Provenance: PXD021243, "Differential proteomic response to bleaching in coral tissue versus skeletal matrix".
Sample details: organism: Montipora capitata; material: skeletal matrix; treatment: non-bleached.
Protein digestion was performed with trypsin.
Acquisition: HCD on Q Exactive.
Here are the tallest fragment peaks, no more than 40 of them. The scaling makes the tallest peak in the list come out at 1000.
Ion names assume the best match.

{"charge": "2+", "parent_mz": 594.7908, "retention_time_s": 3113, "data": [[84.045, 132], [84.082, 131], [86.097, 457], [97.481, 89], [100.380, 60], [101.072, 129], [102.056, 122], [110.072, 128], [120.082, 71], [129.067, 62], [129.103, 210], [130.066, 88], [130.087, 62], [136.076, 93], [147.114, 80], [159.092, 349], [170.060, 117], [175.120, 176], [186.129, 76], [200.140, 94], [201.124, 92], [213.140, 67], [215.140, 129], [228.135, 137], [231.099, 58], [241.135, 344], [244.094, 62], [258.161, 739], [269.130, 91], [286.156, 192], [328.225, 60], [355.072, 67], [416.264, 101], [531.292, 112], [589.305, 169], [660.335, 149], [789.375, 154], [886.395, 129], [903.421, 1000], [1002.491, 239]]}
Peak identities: y1 +R at 175.120, y3 +QL at 416.264, y4 +D at 531.292, y5 +E at 660.335, y6 +E at 789.375, y7 +N at 903.421, y8 +V at 1002.491, b2 +WV at 286.156, y7-NH3 at 886.395, a2 at 258.161, internal NE at 244.094, imm(E-H2O) at 84.045, imm(L/I) at 86.097, imm(Q) at 101.072, imm(E) at 102.056, imm(W) at 159.092
ID: WVNEEDQLR [0.99]
Mass error: +8.4 ppm | Explained intensity: 62% | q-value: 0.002 | Order taken from the database: Q7-L8